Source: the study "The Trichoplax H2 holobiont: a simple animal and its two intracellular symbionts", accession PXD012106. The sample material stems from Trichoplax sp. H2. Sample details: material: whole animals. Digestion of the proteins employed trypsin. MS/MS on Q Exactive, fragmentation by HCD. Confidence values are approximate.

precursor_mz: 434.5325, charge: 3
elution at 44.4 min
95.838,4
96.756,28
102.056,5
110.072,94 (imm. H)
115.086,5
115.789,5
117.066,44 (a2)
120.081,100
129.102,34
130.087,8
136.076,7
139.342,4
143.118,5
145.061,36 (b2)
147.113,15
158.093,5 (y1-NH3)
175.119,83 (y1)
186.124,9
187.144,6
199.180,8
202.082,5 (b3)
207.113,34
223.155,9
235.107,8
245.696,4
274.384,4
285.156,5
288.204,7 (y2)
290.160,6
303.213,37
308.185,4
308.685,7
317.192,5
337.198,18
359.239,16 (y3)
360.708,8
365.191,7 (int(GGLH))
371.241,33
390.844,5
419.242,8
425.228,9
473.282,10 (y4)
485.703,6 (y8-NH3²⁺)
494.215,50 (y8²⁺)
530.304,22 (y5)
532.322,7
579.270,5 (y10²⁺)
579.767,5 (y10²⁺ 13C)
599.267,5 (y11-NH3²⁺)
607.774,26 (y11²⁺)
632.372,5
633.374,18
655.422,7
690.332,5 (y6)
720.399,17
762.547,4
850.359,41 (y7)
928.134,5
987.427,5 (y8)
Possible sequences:
1) SGGLHC(+57.02)C(+57.02)GNAIR (very strong)
Modifications: carbamidomethylation on C6 and carbamidomethylation on C7
Calculated mass: 1300.5765 Da
Share of listed intensity explained: 48%
From protein: WASH complex subunit 4 (TRIADDRAFT_24562, B3RUF0)
Neutral mass: 1300.576 Da
Residues the ladder does not order: none